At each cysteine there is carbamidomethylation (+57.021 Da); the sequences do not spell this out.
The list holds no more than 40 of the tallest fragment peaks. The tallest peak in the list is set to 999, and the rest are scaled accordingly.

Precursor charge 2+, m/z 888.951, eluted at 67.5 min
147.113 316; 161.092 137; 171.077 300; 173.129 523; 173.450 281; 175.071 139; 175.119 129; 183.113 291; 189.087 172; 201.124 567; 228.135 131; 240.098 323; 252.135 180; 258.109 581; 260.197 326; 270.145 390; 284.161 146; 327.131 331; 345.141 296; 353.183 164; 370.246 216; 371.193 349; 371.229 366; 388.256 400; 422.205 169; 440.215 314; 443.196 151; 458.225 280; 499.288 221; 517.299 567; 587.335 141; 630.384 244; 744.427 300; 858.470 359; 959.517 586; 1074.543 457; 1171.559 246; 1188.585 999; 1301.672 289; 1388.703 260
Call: ISSTSLNDTNNLEQLK
Probability: 99%
Mods: none | Elemental formula: C73H125N21O30 | Theoretical neutral mass: 1775.8901 Da | Bonds covered: 13 of 15 | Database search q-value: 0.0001 | Protein: Oxidoreductase, aldo/keto reductase family protein (HMPREF0397_1947, D5RFG2) | Residues whose order the peaks leave open: I1-S2, S3-T4
Labelled peaks: y_1 (147.113); y_2 (260.197); y_3 (388.256); y_4 (517.299); y_5 (630.384); y_6 (744.427); y_7 (858.470); y_8 (959.517); y_9 (1074.543); y_10 (1188.585); y_11 (1301.672); y_12 (1388.703); b_2 (201.124); y_3-H2O (370.246); y_3-NH3 (371.229); y_4-H2O (499.288); y_10-NH3 (1171.559); b_2-H2O (183.113); b_3-H2O (270.145); b_4-H2O (371.193); b_5-H2O (458.225); a_2 (173.129); ST-CO internal (161.092); ST-H2O internal (171.077); SS internal (175.071); ST internal (189.087); LN internal (228.135); EQ-H2O internal (240.098); EQ internal (258.109)

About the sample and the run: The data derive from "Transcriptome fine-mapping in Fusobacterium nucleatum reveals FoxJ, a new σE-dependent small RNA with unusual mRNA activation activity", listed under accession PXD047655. The sample originates from Fusobacterium nucleatum subsp. nucleatum ATCC 23726. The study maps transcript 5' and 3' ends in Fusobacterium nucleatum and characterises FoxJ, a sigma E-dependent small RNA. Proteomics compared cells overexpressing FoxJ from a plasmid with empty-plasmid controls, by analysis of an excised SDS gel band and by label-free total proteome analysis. Digestion of the proteins employed trypsin. The fragmentation method was HCD, and the measurements were made on Orbitrap Fusion.